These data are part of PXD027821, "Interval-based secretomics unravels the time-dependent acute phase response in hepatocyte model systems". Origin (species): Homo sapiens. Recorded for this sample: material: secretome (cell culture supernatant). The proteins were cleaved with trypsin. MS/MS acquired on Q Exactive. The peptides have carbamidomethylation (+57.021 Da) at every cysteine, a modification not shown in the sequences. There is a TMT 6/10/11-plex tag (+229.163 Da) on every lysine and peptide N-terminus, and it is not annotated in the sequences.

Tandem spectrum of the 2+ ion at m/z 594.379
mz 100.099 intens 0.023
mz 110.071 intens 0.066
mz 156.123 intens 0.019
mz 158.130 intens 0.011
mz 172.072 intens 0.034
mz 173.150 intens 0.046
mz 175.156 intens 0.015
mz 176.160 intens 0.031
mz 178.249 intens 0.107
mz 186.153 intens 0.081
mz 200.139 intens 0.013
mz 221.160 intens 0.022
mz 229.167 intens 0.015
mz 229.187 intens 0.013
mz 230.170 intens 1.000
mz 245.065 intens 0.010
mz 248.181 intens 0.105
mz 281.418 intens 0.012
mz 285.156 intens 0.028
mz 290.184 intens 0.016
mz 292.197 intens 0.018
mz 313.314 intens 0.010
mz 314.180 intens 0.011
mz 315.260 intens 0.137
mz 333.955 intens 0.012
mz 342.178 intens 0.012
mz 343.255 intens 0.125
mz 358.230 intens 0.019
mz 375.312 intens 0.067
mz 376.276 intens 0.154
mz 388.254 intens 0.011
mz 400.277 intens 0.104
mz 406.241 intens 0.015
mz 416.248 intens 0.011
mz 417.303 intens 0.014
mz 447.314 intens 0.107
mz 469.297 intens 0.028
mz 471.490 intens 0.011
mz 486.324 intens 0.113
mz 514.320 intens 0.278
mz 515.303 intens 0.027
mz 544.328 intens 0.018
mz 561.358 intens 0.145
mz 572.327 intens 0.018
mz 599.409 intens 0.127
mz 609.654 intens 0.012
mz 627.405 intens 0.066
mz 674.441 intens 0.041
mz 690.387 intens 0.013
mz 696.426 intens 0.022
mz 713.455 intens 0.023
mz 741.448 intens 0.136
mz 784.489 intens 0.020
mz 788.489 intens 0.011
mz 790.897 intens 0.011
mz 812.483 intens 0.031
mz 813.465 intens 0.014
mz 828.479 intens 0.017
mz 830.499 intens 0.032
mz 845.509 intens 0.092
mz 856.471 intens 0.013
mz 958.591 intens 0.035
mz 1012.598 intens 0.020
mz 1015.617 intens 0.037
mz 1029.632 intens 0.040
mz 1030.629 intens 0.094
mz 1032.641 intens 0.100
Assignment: LGNINAK (very high, 99%)
Modified residues: only the fixed ones
Molecular formula: C47[13C]8H96N12[15N]2O14
Monoisotopic mass: 1186.7440 Da
Explained intensity: 67%
Backbone bonds with an ion: 6 of 6
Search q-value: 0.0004
Protein: KN motif and ankyrin repeat domain-containing protein 2 (KANK2, Q63ZY3)
Location: 728-734
Species: Homo sapiens
Neutral mass: 1186.743 Da
Order not fixed by the main ion series: none
Interpreted peaks: {"y1": 376.28, "y2": 447.31, "y3": 561.36, "y4": 674.44, "y5": 788.49, "y6": 845.51, "b1": 343.26, "b2": 400.28, "b3": 514.32, "b4": 627.41, "b5": 741.45, "b6": 812.48, "y3-NH3": 544.33, "y6-NH3": 828.48, "a1": 315.26, "a3": 486.32, "a4": 599.41, "a5": 713.46, "a6": 784.49, "int GNI": 285.16, "int NIN": 342.18, "tag ion": 230.17}